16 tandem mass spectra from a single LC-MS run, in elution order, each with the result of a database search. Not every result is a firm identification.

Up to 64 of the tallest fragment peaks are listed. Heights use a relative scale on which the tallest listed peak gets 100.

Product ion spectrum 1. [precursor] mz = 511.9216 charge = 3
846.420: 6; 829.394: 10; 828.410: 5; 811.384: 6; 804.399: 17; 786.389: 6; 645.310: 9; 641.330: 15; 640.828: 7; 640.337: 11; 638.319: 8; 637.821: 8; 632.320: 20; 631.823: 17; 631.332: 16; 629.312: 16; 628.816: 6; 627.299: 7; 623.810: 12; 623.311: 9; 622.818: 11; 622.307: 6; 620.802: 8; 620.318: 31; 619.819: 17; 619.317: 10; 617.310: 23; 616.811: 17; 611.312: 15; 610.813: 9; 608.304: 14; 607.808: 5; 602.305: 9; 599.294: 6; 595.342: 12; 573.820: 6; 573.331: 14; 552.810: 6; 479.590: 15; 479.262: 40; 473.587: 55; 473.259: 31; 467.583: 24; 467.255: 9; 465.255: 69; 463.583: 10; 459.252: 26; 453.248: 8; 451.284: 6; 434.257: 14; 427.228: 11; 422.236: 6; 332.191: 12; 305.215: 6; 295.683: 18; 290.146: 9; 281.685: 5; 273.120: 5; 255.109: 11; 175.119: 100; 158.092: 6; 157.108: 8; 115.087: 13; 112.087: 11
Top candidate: [TMTpro]-ERPSS[Phospho]FRDR, probability 60% / [TMTpro]-ERPS[Phospho]SFRDR, probability 35%
Peak assignments (best match): imm(R-NH3) 112.09, y1-H2O 157.11, y1-NH3 158.09, y1 175.12, y2-NH3 273.12, y2 290.15, b2 2+ 295.68, intact tag 305.22, b5-H3PO4 2+ 422.24, b1 434.26, precursor-H3PO4 3+ 479.26, b2-NH3 573.33, b7-H3PO4 2+ 573.82, b8-H3PO4 2+ 631.33, y7-H3PO4 846.42

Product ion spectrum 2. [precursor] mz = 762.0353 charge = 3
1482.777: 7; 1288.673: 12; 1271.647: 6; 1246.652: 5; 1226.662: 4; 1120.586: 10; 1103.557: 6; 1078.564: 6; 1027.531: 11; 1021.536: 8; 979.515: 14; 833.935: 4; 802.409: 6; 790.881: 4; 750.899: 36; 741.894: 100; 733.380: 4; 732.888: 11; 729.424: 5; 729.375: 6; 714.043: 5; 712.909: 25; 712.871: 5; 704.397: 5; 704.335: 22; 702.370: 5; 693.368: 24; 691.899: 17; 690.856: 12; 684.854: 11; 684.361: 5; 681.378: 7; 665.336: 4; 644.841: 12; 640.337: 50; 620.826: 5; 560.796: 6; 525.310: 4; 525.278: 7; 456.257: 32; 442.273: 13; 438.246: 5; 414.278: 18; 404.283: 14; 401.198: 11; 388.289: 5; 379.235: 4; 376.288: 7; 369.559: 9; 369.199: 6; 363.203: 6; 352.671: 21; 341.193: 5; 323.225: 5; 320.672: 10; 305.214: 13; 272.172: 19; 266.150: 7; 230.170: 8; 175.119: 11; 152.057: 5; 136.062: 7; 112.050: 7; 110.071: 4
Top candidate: [TMTpro]-HM[Oxidation]DPPPAPVQDRS[Phospho]PSPR, probability 85% / [TMTpro]-HM[Oxidation]DPPPAPVQDRSPS[Phospho]PR, probability 10%
Calculated monoisotopic mass: 2283.0792 Da
Matched intensity: 58%
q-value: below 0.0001
Peak assignments (best match): imm(H) 110.07, y1 175.12, internal-PPA 266.15, y2 272.17, intact tag 305.21, y3-H2O 341.19, b3 2+ 352.67, internal-PPPA 363.20, b4 2+ 401.20, a1 414.28, y4-H2O 438.25, b1 442.27, y4 456.26, y5-H3PO4 525.28, b2-CH4SO 525.31, y10-H3PO4 2+ 560.80, b3-CH4SO 640.34, y12-H3PO4 2+ 644.84, y6-H3PO4 681.38, y13-H3PO4 2+ 693.37, b3 704.34, precursor-H3PO4 3+ 729.38, y14-H3PO4 2+ 741.89, y14 2+ 790.88, y10-H3PO4 1120.59, y12-H3PO4 1288.67, y14-H3PO4 1482.78

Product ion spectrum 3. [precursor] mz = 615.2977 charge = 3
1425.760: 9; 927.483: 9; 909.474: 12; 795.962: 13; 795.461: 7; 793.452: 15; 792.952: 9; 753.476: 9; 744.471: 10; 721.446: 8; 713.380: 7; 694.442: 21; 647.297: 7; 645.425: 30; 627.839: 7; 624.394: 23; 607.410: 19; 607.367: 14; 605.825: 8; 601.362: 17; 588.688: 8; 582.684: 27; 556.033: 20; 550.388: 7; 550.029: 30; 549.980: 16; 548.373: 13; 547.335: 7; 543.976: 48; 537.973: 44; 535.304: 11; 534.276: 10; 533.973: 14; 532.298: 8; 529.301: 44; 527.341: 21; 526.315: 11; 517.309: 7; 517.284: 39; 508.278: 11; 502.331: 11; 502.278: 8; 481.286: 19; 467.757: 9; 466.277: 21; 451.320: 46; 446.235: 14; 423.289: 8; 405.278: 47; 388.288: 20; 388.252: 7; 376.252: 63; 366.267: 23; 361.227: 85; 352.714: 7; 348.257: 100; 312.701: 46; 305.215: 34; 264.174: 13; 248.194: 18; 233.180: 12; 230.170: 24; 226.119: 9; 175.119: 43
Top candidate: [TMTpro]-APQT[Phospho]SSS[Phospho]PPPVRR, probability 40% / [TMTpro]-APQTS[Phospho]SS[Phospho]PPPVRR, probability 25% / [TMTpro]-APQTSS[Phospho]S[Phospho]PPPVRR, probability 10% / [TMTpro]-APQT[Phospho]S[Phospho]SSPPPVRR, probability 10% / another sequence or form, probability 15%
Peak assignments (best match): y1 175.12, y4 2+ 264.17, intact tag 305.22, y5 2+ 312.70, a1 348.26, y6-NH3 2+ 352.71, y6 2+ 361.23, b1 376.25, y4 527.34, internal-PPPVR 547.34, b3 601.36, y5-NH3 607.37, y5 624.39, y6 721.45

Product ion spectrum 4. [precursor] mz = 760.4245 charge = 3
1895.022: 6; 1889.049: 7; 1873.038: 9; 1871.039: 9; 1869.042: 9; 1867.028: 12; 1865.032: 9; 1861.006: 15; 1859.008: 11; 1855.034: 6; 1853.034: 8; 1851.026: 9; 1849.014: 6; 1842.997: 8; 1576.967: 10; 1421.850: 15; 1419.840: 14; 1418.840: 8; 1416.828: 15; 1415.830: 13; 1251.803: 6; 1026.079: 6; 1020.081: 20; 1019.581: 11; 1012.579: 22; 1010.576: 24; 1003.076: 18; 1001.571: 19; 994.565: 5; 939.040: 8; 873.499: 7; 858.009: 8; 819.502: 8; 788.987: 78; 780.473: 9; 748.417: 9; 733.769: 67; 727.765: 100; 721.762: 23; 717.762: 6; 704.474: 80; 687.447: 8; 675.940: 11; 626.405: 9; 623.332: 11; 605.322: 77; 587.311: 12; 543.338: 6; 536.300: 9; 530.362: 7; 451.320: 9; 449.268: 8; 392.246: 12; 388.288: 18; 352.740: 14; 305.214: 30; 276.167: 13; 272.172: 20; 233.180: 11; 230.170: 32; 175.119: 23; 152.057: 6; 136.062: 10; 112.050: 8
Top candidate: [TMTpro]-SGSS[Phospho]PEVK[TMTpro]DK[TMTpro]PR, probability 99%
Calculated monoisotopic mass: 2278.2504 Da
Matched intensity: 48%
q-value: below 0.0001
Peak assignments: y1 175.12, y2 272.17, intact tag 305.21, y3 2+ 352.74, b1 392.25, b2 449.27, internal-K[TMTpro]P 530.36, b3 536.30, b4-H3PO4 605.32, y5 2+ 626.41, y6 2+ 675.94, y3-NH3 687.45, y3 704.47, precursor-H3PO4 3+ 727.77, y8-NH3 2+ 780.47, y8 2+ 788.99, y4 819.50, internal-PEVK[TMTpro]D 873.50, y5 1251.80, y8 1576.97

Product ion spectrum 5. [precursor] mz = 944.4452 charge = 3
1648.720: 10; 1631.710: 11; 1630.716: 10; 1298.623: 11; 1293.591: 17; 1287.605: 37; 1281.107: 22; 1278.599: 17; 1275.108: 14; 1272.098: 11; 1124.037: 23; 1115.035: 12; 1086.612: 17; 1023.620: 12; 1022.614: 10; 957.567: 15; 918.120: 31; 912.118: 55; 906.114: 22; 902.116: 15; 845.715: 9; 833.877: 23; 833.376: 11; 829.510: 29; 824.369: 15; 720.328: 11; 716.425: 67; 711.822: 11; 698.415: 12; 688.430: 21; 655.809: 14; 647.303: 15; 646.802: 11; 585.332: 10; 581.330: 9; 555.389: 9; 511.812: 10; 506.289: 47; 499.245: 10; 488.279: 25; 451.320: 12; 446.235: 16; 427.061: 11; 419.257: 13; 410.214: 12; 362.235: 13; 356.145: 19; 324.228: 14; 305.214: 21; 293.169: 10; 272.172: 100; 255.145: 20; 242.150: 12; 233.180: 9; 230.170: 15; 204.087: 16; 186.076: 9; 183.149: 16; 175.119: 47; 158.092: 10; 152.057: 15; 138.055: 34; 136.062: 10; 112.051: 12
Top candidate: [TMTpro]-GGSPIIQEPEEPS[Phospho]EHREESSPR, probability 95%
Calculated monoisotopic mass: 2830.3095 Da
Matched intensity: 48%
Peak assignments: y1-NH3 158.09, y1 175.12, y2-NH3 255.15, y2 272.17, intact tag 305.21, internal-PII 324.23, internal-EPE 356.15, b1 362.24, b2 419.26, y4 446.24, b3-H2O 488.28, y8 2+ 499.25, b3 506.29, internal-PIIQE 581.33, b4-H2O 585.33, y11-H3PO4 2+ 646.80, y11-H3PO4 2+ M+1 647.30, a5 688.43, b5-H2O 698.42, b5 716.43, y14-H3PO4 2+ 824.37, b6 829.51, b7 957.57, b8 1086.61

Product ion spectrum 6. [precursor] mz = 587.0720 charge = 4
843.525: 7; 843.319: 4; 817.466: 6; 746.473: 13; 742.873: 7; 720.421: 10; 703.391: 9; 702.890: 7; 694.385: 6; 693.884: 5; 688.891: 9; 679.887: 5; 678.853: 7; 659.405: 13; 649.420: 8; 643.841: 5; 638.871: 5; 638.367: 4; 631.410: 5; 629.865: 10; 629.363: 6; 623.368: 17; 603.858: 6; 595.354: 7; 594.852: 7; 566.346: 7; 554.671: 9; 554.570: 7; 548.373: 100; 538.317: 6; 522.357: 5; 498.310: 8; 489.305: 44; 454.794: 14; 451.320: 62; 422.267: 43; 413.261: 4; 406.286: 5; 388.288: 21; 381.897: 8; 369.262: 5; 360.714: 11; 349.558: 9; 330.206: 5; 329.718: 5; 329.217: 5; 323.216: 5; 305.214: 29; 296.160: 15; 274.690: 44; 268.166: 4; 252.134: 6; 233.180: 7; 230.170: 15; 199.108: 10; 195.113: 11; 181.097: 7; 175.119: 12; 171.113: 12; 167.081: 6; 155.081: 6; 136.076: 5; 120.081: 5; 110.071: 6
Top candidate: [TMTpro]-K[TMTpro]GNS[Phospho]PNSEPPTPK[TMTpro], probability 98%
Calculated monoisotopic mass: 2344.2610 Da
Matched intensity: 63%
Peak assignments: internal-PT-CO 171.11, internal-PT-H2O 181.10, internal-PP 195.11, internal-PT 199.11, y2 2+ 274.69, internal-PPT 296.16, intact tag 305.21, b1 2+ 369.26, y5-H2O 2+ 413.26, y5 2+ 422.27, y1 451.32, b3 2+ 454.79, b4-H3PO4 2+ 489.31, y2 548.37, b6-H3PO4 2+ 594.85, b6-H3PO4 2+ M+1 595.35, y3-H2O 631.41, b7-H3PO4 2+ 638.37, b7-H3PO4 2+ M+1 638.87, b6 2+ 643.84, y3 649.42, b8-H3PO4 2+ 702.89, b8-H3PO4 2+ M+1 703.39, b8-H2O 2+ 742.87, y4 746.47, y5 843.53

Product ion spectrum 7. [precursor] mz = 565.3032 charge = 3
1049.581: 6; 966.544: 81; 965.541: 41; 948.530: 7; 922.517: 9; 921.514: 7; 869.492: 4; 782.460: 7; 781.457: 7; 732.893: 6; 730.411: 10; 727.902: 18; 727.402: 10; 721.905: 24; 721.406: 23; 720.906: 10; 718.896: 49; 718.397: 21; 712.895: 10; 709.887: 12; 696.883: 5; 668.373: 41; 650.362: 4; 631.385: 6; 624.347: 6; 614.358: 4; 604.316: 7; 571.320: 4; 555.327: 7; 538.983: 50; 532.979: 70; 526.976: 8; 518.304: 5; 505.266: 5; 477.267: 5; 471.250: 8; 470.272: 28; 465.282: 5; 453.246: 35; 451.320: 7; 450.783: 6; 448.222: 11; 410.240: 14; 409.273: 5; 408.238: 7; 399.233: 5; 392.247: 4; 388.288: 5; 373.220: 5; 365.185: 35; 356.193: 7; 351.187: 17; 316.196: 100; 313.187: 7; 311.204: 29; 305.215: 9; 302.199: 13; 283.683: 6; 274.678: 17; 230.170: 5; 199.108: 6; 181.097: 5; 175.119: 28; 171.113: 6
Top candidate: [TMTpro]-SRT[Phospho]PSLPTPPTR, probability 99%
Calculated monoisotopic mass: 1692.8885 Da
Matched intensity: 38%
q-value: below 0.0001
Peak assignments: y1 175.12, b2 2+ 274.68, intact tag 305.22, b3-H3PO4 2+ 316.20, y3-NH3 356.19, b3 2+ 365.19, y3 373.22, b1 392.25, b5-H3PO4 2+ 408.24, b5-H2O 2+ 448.22, y4-NH3 453.25, y4 470.27, y5 571.32, b3-H3PO4 631.39, y6-H2O 650.36, y6 668.37, y7 781.46, y9 965.54

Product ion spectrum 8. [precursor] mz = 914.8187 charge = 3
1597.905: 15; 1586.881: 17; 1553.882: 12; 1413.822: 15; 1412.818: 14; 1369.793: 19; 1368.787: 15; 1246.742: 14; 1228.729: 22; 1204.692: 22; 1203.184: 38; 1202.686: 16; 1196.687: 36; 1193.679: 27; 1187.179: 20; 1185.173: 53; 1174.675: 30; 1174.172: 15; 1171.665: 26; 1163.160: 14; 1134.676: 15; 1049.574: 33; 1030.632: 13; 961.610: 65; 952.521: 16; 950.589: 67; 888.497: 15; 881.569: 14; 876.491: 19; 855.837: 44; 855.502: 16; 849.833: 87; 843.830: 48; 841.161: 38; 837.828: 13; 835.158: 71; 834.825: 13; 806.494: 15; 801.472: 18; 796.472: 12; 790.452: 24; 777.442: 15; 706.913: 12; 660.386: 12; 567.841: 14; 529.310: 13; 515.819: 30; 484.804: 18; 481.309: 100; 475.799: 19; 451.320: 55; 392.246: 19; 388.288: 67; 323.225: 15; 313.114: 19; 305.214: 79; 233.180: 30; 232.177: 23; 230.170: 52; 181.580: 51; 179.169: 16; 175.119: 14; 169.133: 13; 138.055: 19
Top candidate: [TMTpro]-SGK[TMTpro]S[Phospho]PSPSPTS[Phospho]PGSLRK[TMTpro], probability 50% / [TMTpro]-SGK[TMTpro]SPS[Phospho]PSPTS[Phospho]PGSLRK[TMTpro], probability 45%
Peak assignments (best match): intact tag 305.21, b1 392.25, y1 451.32, b4-H3PO4 2+ 475.80, y6 2+ 481.31, y7-H3PO4 2+ 515.82, b6-H3PO4 2+ 567.84, y11-H3PO4 2+ 706.91, b3 881.57, b4-H3PO4 950.59, y6 961.61, y7-H3PO4 1030.63, b6-H3PO4 1134.68, y9-H3PO4 1228.73, y11-H3PO4 1412.82, y11-H3PO4 M+1 1413.82

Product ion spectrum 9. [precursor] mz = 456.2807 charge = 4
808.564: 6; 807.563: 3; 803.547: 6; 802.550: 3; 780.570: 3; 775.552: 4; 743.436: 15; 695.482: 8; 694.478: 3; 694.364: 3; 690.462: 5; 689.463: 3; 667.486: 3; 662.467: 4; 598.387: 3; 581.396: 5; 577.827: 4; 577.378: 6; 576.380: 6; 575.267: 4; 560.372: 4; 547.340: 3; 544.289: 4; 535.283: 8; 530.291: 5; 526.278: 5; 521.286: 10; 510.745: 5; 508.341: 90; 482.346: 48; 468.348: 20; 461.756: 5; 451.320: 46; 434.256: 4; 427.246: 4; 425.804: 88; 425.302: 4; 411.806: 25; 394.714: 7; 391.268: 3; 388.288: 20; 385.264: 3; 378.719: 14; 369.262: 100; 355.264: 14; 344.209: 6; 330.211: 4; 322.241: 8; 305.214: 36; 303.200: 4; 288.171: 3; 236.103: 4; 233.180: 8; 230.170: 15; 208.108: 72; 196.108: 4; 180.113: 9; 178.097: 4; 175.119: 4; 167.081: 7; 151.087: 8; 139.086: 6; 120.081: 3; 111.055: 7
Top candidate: [TMTpro]-K[TMTpro]LLSS[Phospho]PGK[TMTpro], probability 55% / [TMTpro]-K[TMTpro]LLS[Phospho]SPGK[TMTpro], probability 40%
Peak assignments (best match): y3 2+ 303.20, intact tag 305.21, b1 2+ 369.26, b2 2+ 425.80, y1 451.32, b3 2+ 482.35, y2 508.34, b5-H3PO4 2+ 560.37

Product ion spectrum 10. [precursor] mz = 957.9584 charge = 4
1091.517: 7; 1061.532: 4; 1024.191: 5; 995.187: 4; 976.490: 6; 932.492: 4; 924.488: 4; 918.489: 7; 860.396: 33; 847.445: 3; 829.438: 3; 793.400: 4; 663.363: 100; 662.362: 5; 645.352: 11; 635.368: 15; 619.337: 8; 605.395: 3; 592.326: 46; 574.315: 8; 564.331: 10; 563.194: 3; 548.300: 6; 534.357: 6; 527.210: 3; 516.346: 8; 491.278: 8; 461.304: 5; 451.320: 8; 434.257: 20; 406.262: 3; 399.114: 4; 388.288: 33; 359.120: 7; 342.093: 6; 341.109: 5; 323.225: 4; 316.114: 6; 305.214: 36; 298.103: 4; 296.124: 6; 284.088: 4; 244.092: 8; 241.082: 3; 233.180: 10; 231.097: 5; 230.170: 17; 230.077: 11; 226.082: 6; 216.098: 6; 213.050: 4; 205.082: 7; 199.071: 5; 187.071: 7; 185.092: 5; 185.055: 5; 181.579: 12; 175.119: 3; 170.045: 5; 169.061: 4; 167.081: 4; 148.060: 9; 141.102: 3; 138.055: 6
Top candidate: [TMTpro]-EGTAPSENGETK[TMTpro]AEEAQK[TMTpro]TES[Phospho]VDNEGE, probability 45% / [TMTpro]-EGTAPSENGETK[TMTpro]AEEAQK[TMTpro]T[Phospho]ESVDNEGE, probability 25% / [TMTpro]-EGTAPSENGET[Phospho]K[TMTpro]AEEAQK[TMTpro]TESVDNEGE, probability 15%
Peak assignments (best match): y1 148.06, internal-PS-H2O 167.08, internal-PS 185.09, y2-H2O 187.07, y2 205.08, internal-EN-CO 216.10, internal-EN-H2O 226.08, internal-DN 230.08, internal-ET 231.10, internal-EN 244.09, intact tag 305.21, y3-H2O 316.11, internal-DNE-H2O 341.11, internal-DNE 359.12, a1 406.26, b1 434.26, b2 491.28, internal-TK[TMTpro]-H2O 516.35, internal-TK[TMTpro] 534.36, y5 563.19, a3 564.33, b3-H2O 574.32, b3 592.33, internal-TK[TMTpro]A 605.40, a4 635.37, b4-H2O 645.35, b4 663.36, b6-H2O 829.44, b6 847.45, b7 976.49, b15-NH3 2+ 1061.53

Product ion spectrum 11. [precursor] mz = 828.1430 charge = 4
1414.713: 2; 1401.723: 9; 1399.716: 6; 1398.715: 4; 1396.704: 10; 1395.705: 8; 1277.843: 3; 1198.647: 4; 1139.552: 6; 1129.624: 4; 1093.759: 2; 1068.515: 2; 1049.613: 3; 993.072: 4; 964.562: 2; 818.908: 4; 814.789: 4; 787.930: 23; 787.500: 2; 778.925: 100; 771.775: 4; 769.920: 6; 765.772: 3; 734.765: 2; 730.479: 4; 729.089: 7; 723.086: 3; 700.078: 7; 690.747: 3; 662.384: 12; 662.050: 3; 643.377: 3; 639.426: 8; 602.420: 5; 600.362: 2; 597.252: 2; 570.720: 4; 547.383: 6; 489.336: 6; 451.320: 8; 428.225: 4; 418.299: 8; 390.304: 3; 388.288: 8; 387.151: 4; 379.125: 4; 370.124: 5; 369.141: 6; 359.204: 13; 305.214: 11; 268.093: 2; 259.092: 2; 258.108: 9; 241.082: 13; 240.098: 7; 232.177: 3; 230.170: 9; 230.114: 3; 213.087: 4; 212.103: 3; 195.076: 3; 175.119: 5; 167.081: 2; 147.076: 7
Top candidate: [TMTpro]-K[TMTpro]LEK[TMTpro]EEEEGISQES[Phospho]S[Phospho]EEEQ, probability 35% / [TMTpro]-K[TMTpro]LEK[TMTpro]EEEEGIS[Phospho]QES[Phospho]SEEEQ, probability 30% / [TMTpro]-K[TMTpro]LEK[TMTpro]EEEEGIS[Phospho]QESS[Phospho]EEEQ, probability 25%
Peak assignments (best match): y1 147.08, y2-H2O 258.11, y2-NH3 259.09, intact tag 305.21, y3-H2O 387.15, b7 3+ 600.36, b8 3+ 643.38, b9 3+ 662.38, b10 3+ 700.08, b11 3+ 729.09, b12 3+ 771.78, b13 3+ 814.79, b8 2+ 964.56, b9 2+ 993.07, b10 2+ 1049.61

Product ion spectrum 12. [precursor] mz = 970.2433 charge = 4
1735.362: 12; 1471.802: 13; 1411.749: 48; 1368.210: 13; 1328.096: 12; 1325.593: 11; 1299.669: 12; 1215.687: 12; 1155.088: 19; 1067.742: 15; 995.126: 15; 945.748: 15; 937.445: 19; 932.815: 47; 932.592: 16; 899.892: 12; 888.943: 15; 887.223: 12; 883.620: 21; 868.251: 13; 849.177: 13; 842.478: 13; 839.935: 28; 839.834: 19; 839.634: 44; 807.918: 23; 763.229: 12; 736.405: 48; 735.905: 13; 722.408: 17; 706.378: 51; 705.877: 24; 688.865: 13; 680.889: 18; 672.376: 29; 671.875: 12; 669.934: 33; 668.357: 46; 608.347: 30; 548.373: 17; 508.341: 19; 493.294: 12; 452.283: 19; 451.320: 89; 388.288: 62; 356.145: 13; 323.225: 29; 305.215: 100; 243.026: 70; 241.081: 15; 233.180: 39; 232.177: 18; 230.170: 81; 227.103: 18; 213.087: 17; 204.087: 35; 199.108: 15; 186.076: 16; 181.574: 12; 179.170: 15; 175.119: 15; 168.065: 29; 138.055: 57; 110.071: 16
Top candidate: [TMTpro]-FTDK[TMTpro]DQQPSGS[Phospho]EGEDDDAEAALK[TMTpro]K[TMTpro], probability 45% / [TMTpro]-FTDK[TMTpro]DQQPS[Phospho]GSEGEDDDAEAALK[TMTpro]K[TMTpro], probability 45%
Peak assignments (best match): intact tag 305.22, y1 451.32, b1 452.28, b5 2+ 608.35, b3 668.36, y7 2+ 669.93, b6 2+ 672.38, b7 2+ 736.41, y10 2+ 842.48, y2 883.62, precursor-H3PO4 4+ 945.75, y4 1067.74, y17-H3PO4 2+ 1155.09, b5 1215.69, b7 1471.80

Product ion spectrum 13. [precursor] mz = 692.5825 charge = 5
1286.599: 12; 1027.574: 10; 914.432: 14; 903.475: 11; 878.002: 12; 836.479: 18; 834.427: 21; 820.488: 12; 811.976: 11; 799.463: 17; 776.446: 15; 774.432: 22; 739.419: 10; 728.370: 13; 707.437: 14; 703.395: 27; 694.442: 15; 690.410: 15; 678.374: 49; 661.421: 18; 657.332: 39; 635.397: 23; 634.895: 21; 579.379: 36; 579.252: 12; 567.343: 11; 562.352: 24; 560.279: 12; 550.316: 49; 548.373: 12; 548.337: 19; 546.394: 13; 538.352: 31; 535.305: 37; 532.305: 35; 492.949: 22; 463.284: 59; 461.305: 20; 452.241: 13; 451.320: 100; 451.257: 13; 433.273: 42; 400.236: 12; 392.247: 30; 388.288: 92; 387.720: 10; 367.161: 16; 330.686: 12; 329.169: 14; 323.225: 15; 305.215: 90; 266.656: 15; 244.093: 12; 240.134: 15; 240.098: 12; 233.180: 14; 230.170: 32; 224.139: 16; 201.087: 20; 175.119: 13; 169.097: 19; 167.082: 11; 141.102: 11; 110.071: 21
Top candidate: [TMTpro]-SASQS[Phospho]SLDK[TMTpro]LDQELK[TMTpro]EQQK[TMTpro], probability 55% / [TMTpro]-SASQSS[Phospho]LDK[TMTpro]LDQELK[TMTpro]EQQK[TMTpro], probability 40%
Peak assignments (best match): intact tag 305.22, b1 392.25, y1 451.32, b2 463.28, b3-H2O 532.31, b3 550.32, y2-NH3 562.35, y2 579.38, y5 2+ 634.90, y5 2+ M+1 635.40, internal-LDK[TMTpro] 661.42, b4 678.37, y3-NH3 690.41, y3 707.44, internal-DK[TMTpro]LD 776.45, b6-H3PO4 834.43, y4 836.48

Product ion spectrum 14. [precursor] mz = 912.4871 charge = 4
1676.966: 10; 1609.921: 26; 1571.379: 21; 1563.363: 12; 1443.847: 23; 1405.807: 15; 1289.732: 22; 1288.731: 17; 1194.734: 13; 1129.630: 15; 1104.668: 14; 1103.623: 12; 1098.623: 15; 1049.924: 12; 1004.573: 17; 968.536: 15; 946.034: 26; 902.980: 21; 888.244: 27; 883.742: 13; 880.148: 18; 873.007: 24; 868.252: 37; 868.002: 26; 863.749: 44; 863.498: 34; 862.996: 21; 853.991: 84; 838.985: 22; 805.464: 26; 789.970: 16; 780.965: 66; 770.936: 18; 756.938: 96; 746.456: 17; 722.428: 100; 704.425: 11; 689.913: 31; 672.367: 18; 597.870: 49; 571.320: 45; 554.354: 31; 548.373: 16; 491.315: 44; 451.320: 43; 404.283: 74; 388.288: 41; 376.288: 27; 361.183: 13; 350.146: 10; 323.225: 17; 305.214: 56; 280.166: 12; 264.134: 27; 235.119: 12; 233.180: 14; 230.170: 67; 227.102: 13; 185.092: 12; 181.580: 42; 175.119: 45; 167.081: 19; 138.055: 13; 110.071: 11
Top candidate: [TMTpro]-VSPSK[TMTpro]SPSLS[Phospho]PSPPS[Phospho]PLEK[TMTpro]TPLGER, probability 80% / [TMTpro]-VSPSK[TMTpro]SPSLSPS[Phospho]PPS[Phospho]PLEK[TMTpro]TPLGER, probability 15%
Peak assignments (best match): internal-SP-H2O 167.08, y1 175.12, internal-SP 185.09, intact tag 305.21, y3 361.18, a1 376.29, b1 404.28, b2 491.32, b5 2+ 554.35, y5 571.32, b6 2+ 597.87, y6 672.37, b8 2+ 689.91, internal-SPSK[TMTpro] 704.43, y10 2+ 722.43, b9 2+ 746.46, y11-H3PO4 2+ 756.94, b10-H3PO4 2+ 780.97, y12-H3PO4 2+ 805.46, y13-H3PO4 2+ 853.99, b12-H3PO4 2+ 873.01, y13 2+ 902.98, y15-H3PO4 2+ 946.03, y7 1104.67, b6 1194.73, y10 1443.85, y12-H3PO4 1609.92

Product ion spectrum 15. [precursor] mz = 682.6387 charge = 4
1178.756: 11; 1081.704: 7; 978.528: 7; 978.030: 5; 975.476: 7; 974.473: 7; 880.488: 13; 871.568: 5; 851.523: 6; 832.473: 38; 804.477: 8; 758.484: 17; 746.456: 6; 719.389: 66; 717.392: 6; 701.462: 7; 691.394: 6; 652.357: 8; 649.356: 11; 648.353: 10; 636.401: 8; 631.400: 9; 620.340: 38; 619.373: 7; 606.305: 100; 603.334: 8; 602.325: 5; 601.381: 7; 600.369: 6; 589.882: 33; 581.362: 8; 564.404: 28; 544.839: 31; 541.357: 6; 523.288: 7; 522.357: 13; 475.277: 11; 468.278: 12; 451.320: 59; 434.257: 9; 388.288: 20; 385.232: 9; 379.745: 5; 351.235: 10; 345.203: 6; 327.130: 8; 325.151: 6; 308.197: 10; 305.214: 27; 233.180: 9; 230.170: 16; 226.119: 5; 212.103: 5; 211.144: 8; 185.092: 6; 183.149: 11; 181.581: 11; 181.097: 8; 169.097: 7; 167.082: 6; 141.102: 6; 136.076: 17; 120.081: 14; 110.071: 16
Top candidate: [TMTpro]-EGDIIPPLTGAT[Phospho]PPLIGHLK[TMTpro], probability 95% / [TMTpro]-EGDIIPPLT[Phospho]GATPPLIGHLK[TMTpro], probability 5%
Calculated monoisotopic mass: 2726.5269 Da
Matched intensity: 55%
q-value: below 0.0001
Peak assignments (best match): imm(H) 110.07, internal-IP-CO 183.15, internal-IP 211.14, intact tag 305.21, internal-IPP 308.20, y3 2+ 351.24, y4 2+ 379.75, b1 434.26, y1 451.32, y7 2+ 541.36, y2 564.40, y8 2+ 589.88, b3 606.31, y9-H3PO4 2+ 631.40, a4 691.39, y3 701.46, b4 719.39, y4 758.48, a5 804.48, b5 832.47, y5 871.57, y7 1081.70, y8 1178.76

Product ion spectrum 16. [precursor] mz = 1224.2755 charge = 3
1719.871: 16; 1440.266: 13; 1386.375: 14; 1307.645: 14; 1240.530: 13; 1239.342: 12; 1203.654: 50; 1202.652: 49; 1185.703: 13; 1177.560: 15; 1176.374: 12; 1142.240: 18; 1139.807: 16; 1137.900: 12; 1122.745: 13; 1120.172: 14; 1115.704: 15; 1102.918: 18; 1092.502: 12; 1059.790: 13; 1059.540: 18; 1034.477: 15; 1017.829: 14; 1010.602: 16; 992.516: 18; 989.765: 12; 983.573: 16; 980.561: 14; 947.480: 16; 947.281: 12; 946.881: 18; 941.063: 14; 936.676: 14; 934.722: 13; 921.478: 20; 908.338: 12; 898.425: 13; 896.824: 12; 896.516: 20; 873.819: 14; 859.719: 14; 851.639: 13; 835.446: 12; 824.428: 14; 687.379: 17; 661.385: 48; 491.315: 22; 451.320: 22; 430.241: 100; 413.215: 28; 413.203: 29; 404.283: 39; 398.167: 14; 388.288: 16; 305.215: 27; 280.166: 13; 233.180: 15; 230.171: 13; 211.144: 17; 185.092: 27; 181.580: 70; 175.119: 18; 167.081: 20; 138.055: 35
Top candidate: [TMTpro]-VSTS[Phospho]PVGLPSIDPSGSSPSSSSAPLASFSGIPGTR, probability 65% / [TMTpro]-VST[Phospho]SPVGLPSIDPSGSSPSSSSAPLASFSGIPGTR, probability 10% / another sequence or form, probability 25%
Peak assignments (best match): y1 175.12, intact tag 305.22, b1 404.28, internal-PSID 413.20, y4-NH3 413.22, y4 430.24, b2 491.32, b4-H3PO4 661.39, y7 687.38, y9 921.48, y10 992.52, y12 1202.65, y12 M+1 1203.65

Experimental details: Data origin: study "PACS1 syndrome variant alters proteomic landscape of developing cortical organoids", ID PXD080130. Species: Homo sapiens. Sample conditions: material: cortical organoids. The protein sample was treated with trypsin for digestion. Instrument: Orbitrap Fusion Lumos (fragmentation by HCD).